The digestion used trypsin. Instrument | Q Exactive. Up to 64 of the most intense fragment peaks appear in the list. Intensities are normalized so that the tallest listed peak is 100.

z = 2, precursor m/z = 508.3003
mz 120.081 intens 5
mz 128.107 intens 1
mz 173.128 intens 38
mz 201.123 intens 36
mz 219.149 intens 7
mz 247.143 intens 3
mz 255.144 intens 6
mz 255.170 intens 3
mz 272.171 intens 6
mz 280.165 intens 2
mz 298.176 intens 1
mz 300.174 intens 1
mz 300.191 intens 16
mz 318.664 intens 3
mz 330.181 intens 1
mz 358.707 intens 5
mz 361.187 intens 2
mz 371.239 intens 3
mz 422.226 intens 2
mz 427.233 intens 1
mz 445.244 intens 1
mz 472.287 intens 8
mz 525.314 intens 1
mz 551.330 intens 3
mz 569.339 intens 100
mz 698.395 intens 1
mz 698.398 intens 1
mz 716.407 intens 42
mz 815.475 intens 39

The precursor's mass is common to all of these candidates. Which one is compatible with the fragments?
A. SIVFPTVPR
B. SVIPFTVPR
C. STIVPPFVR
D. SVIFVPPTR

SIVFPTVPR, choice A.

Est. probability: 99%
Peak identities: 120.081: imm F, 173.128: a2, 201.123: b2, 219.149: internal VF-CO, 247.143: internal VF, 255.144: y2-NH3, 272.171: y2, 280.165: internal PTV-H2O, 298.176: internal PTV, 300.191: b3, 358.707: y6^2, 371.239: y3, 445.244: internal VFPT, 472.287: y4, 551.330: y5-H2O, 569.339: y5, 698.398: y6-H2O, 716.407: y6, 815.475: y7